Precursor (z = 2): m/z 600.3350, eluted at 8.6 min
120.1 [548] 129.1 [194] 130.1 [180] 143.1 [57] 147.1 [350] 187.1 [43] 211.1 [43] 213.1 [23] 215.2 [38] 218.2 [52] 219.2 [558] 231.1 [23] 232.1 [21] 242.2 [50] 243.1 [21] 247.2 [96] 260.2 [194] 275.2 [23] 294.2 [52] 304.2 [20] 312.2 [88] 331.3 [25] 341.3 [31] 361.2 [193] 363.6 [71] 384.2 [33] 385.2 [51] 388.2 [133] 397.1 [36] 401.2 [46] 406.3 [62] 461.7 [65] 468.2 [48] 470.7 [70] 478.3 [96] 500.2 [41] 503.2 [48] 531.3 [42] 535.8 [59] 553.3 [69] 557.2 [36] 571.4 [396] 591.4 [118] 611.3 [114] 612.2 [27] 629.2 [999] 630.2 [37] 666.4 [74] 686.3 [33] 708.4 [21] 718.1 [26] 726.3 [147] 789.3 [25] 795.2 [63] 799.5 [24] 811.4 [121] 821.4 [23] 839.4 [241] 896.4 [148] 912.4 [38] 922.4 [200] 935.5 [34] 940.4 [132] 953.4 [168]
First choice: EDRIDPLTLK, confident, 99%
Formula: C52H90N14O18
Error: -0.3 ppm
Bonds covered: 9 of 9
Neutral mass: 1198.655 Da
Order not shown by the fragments: none
Peak annotations: y1 147.1 | y2 260.2 | y3 361.2 | y5 571.4 | y6 686.3 | y7 799.5 | y8++ 478.3 | y9++ 535.8 | b3 401.2 | b5 629.2 | b6 726.3 | b7 839.4 | b8 940.4 | y1-H2O 129.1 | y2-H2O 242.2 | y5-H2O 553.3 | b3-NH3 384.2 | b5-H2O 611.3 | b6-H2O 708.4 | b7-H2O 821.4 | b8-H2O 922.4 | a7 811.4 | a8 912.4 | precursor-H2O++ 591.4 | b5 13C 630.2

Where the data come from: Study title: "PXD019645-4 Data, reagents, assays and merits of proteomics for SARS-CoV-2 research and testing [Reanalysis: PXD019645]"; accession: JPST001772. The digesting enzyme was trypsin. Instrument of acquisition: Orbitrap Fusion Lumos. The fragment scans are low resolution (about ±0.5 m/z).